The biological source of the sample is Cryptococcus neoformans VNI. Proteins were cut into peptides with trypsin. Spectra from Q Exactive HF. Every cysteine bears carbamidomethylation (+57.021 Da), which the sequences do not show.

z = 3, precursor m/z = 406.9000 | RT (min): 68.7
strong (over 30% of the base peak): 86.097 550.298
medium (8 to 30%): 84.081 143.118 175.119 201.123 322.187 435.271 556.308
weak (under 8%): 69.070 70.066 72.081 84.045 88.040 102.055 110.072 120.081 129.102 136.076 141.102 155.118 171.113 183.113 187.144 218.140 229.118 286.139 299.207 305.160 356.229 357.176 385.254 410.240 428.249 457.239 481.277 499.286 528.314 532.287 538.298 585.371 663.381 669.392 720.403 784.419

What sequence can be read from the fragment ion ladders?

From precursor m/z 406.9000 and charge 3+, the neutral mass comes to 1217.678 Da.

y-ion series, C-terminus onward, starting at 19.018 (water plus a proton):
y1 175.119: +156.101 = R
y2 322.187: +147.068 = F
y3 435.271: +113.084 = L/I
y4 550.298: +115.027 = D
y5 663.381: +113.083 = L/I
y6 720.403: +57.022 = G
MH+ exceeds the last y ion by 498.28, corresponding to unidentified residues

The b series goes from the N-terminus, and its starting value is a proton (1.007):
b(n) 299.207: +298.200 = unidentified residues
b(n) 428.249: +129.042 = E
b(n) 499.286: +71.037 = A
b(n) 556.308: +57.022 = G
b(n) 669.392: +113.084 = L/I
b(n) 784.419: +115.027 = D
(MH+ - H2O) less the final b ion: 416.26 = unidentified residues

Putting the steps together: [298.200]EAGLDLFR. This is not a full sequence. L = Leu or Ile.

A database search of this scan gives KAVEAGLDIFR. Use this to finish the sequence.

KAV weighs 298.200, for the gap of 298.200.
Its calculated mass is 1217.677 Da, and the precursor gives 1217.678.

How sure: 99%
Identified fragments: 72.081: Imm-V, 84.045: Imm-E-H2O, 84.081: Imm-K-NH3, 86.097: Imm-L/I, 88.040: Imm-D, 102.055: Imm-E, 120.081: Imm-F, 141.102: b3-H2O++, 143.118: internal AV-CO, 171.113: internal AV, 175.119: y1, 183.113: b2-NH3, 201.123: internal VE-CO, 218.140: y3++, 229.118: internal VE, 286.139: internal GLD, 299.207: b3, 305.160: y2-NH3, 322.187: y2, 357.176: internal VEAG, 410.240: b4-H2O, 428.249: b4, 435.271: y3, 481.277: b5-H2O, 499.286: b5, 528.314: a6, 532.287: y4-H2O, 538.298: b6-H2O, 550.298: y4, 556.308: b6, 663.381: y5, 669.392: b7, 720.403: y6, 784.419: b8